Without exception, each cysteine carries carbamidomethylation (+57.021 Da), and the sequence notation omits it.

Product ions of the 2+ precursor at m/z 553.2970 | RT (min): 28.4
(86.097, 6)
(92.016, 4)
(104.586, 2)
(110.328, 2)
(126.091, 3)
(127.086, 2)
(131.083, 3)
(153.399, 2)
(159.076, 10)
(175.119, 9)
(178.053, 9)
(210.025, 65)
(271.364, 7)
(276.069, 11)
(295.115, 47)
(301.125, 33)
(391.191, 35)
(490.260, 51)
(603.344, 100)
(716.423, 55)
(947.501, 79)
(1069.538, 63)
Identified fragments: 175.12 (y1); 391.19 (y3); 490.26 (y4); 603.34 (y5); 716.42 (y6); 947.50 (y9); 159.08 (b2); 131.08 (a2); 86.10 (Imm-L/I)
Top hit: TGSGSLLVTDR
Certainty: 99%
Error: +1.8 ppm | Matched intensity: 58% | Backbone bonds with an ion: 6 of 10 | Protein match: Beta-xylanase (xysB, A0AAI8ZIH4) | Protein's organism: Clavibacter nebraskensis | Residues whose order the peaks leave open: T1-G2, S3-S5, T9-D10

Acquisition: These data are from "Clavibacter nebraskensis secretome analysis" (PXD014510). Derived from Clavibacter nebraskensis NCPPB 2581. Conditions of this sample: material: bacterial secretome; strain: DOAB232 (weakly aggressive); medium: tomato xylem sap (non-host). Digest: trypsin. Note that the instrument was Q Exactive.